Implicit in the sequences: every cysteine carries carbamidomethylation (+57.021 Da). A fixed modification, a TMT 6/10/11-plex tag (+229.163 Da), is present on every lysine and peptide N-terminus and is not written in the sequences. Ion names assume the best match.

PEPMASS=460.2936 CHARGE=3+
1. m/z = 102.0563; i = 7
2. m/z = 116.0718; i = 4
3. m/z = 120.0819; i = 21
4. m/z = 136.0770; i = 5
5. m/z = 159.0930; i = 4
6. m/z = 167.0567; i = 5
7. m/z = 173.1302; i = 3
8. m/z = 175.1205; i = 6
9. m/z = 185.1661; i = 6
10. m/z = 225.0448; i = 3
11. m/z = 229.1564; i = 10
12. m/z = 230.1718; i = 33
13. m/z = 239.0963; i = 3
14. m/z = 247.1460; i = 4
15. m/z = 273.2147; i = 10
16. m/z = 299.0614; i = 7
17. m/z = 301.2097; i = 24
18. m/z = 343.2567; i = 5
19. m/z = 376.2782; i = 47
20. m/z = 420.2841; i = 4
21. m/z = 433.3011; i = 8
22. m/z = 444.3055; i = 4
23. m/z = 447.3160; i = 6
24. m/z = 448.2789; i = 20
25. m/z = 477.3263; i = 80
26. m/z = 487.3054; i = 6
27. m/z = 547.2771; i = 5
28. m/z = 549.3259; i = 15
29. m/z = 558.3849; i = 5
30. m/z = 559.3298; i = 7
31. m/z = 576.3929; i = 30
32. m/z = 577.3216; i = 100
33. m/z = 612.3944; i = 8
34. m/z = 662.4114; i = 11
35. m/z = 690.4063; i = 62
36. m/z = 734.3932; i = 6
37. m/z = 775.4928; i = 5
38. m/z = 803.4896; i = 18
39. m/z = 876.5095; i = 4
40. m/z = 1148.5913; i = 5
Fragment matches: [(376.2782, "y1 +K"), (477.3263, "y2 +T"), (576.3929, "y3 +V"), (301.2097, "b1 +A"), (448.2789, "b2 +F"), (577.3216, "b3 +E"), (690.4063, "b4 +L"), (803.4896, "b5 +L"), (558.3849, "y3-18"), (273.2147, "a1"), (420.2841, "a2"), (549.3259, "a3"), (662.4114, "a4"), (775.4928, "a5"), (102.0563, "imm. E"), (120.0819, "imm. F"), (230.1718, "intact tag")]
ID: AFELLVTK - confident
Calculated mass: 1377.8637 Da
Error: -3.4 ppm
Protein's organism: Cupriavidus necator
Observed mass: 1377.859 Da
Order taken from the database: none

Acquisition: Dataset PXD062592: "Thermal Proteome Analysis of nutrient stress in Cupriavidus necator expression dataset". organism=Cupriavidus necator H16. Sample conditions: strain: H16; material: cells. Digested with trypsin. Run on Q Exactive. These are deconvoluted peaks, so an ion of higher charge, the precursor included, can appear at its 1+ m/z.